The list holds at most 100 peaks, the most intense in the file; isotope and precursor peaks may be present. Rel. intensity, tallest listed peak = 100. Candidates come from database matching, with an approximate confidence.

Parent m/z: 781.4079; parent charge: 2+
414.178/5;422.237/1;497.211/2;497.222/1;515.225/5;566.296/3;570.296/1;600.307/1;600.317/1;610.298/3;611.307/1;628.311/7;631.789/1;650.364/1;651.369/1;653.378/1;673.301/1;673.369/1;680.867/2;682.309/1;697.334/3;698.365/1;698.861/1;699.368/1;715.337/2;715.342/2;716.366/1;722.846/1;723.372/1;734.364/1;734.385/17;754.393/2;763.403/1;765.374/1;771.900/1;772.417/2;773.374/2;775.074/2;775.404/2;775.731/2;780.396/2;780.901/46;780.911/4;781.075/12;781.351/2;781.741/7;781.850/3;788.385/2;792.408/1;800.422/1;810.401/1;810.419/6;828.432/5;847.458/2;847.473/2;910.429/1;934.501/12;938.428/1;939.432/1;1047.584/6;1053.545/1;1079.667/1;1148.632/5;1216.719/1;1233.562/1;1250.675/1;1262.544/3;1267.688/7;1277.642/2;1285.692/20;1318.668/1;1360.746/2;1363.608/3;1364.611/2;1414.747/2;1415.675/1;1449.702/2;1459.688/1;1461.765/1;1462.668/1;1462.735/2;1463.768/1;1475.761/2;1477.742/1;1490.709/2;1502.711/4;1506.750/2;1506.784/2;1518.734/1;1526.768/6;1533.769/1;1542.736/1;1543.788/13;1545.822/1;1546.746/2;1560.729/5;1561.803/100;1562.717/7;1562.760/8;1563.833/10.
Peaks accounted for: y3+ 422.237, y5+ 566.296, y7+ 734.385, y8+ 847.473, y9+ 934.501, y10+ 1047.584, y11+ 1148.632, y12+ 1285.692, y13+ 1414.747, b3+ 414.178, b4+ 515.225, b5+ 628.311, b6+ 715.342, b7+ 828.432, b10+ 1053.545, y12-H2O+ 1267.688, y13-H2O++ 698.861, b4-H2O+ 497.211, b5-H2O+ 610.298, b6-H2O+ 697.334, b7-H2O+ 810.419, a5+ 600.317, precursor+ 1561.803, b5-H2O+ M+1 611.307, y13-H2O++ M+1 699.368
First choice: FEHTISLPAGSQFK - very high
Mods: none | Molecular formula: C72H108N18O21 | Calculated mass: 1560.7936 Da | Precursor mass error: +4.9 ppm | Share of listed intensity explained: 50% | Neutral mass: 1560.801 Da | Order not shown by the fragments: P8-A9, Q12-K14

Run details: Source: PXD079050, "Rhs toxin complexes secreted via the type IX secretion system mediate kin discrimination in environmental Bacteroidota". The specimen is from Chryseobacterium nematophagum. Cleavage enzyme: trypsin. MS used: timsTOF HT.